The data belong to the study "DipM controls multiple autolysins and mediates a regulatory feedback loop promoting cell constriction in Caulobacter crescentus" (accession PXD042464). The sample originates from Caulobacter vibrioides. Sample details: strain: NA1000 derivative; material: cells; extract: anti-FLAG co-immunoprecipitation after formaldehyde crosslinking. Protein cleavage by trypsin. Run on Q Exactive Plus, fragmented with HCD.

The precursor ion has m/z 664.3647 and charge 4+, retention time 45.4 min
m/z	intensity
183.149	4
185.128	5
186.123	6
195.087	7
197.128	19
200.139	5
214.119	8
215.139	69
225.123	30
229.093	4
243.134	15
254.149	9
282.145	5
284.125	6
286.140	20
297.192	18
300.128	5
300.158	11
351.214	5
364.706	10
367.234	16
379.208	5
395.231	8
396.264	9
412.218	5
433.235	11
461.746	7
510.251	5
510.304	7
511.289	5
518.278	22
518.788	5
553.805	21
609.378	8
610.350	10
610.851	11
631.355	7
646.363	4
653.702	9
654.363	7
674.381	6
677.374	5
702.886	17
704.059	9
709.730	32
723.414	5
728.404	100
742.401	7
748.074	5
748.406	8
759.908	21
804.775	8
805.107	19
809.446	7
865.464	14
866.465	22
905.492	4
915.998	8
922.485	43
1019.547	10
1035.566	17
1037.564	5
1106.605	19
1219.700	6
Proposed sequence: ELGLDPAKVNVNGGAIAIGHPIGASGAR, firm
Modified residues: none | Chemical formula: C115H192N36O36 | Calculated mass: 2653.4300 Da | Precursor mass error: -0.1 ppm | Matched intensity: 85% | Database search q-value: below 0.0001 | From protein: Acetyl-CoA acetyltransferase (CCNA_00544, A0A0H3C5Q0) | Residues: 328-355 | Taxon: Caulobacter vibrioides | Observed mass: 2653.430 Da
Assignments:
int AI	185.128
int VN-28	186.123
int GH	195.087
int AK	200.139
int VN	214.119
a2	215.139
b2-18	225.123
int NGG	229.093
b2	243.134
b3-18	282.145
int DPA	284.125
int GLD	286.140
int PAK	297.192
int NGGA	300.128
b3	300.158
y8(2+)	364.706
int AIGH	379.208
b4-18	395.231
int PAKV	396.264
int DPAK	412.218
y9(2+)	433.235
y10(2+)	461.746
b5-18	510.251
int PAKVN	510.304
y12(2+)	553.805
y13(2+)	610.350
y13(2+)+i	610.851
y7	631.355
y21(3+)	653.702
y15(2+)	674.381
y22(3+)	677.374
y16(2+)	702.886
y23(3+)	709.730
y8	728.404
y24(3+)	748.074
y24(3+)+i	748.406
y17(2+)	759.908
y26(3+)	804.775
y26(3+)+i	805.107
y18(2+)	809.446
y9	865.464
y19(2+)	866.465
y20(2+)	915.998
y10	922.485
b10-18	1019.547
y11	1035.566
b10	1037.564
y12	1106.605
y13	1219.700